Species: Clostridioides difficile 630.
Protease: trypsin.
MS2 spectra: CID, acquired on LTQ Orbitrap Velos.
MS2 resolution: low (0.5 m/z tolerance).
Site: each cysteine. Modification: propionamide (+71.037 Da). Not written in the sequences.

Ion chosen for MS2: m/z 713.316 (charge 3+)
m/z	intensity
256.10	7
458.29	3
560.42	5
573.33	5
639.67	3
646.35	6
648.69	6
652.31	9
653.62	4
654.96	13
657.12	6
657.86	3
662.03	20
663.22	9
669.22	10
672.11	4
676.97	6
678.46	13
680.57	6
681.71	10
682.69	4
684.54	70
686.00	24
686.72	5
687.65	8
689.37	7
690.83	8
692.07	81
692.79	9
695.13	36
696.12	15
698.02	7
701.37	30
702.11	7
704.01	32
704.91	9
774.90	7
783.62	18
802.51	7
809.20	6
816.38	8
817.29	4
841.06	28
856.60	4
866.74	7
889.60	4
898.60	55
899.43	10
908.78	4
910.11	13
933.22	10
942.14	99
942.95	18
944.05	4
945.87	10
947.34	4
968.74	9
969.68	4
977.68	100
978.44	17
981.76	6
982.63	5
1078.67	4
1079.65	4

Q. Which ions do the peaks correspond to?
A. 256.10 (b3) | 458.29 (b5) | 560.42 (y5) | 573.33 (b6) | 652.31 (y17³⁺) | 662.03 (y11²⁺) | 669.22 (b12²⁺) | 684.54 (y18³⁺) | 689.37 (y6) | 702.11 (b7) | 783.62 (y13²⁺) | 802.51 (y7) | 816.38 (b8) | 817.29 (b8 isotope) | 841.06 (y14²⁺) | 898.60 (y15²⁺) | 942.14 (y16²⁺) | 977.68 (y17²⁺) | 1078.67 (y9)

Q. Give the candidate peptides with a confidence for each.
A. SPASDDENPM[Oxidation]FELENGNKK (very strong)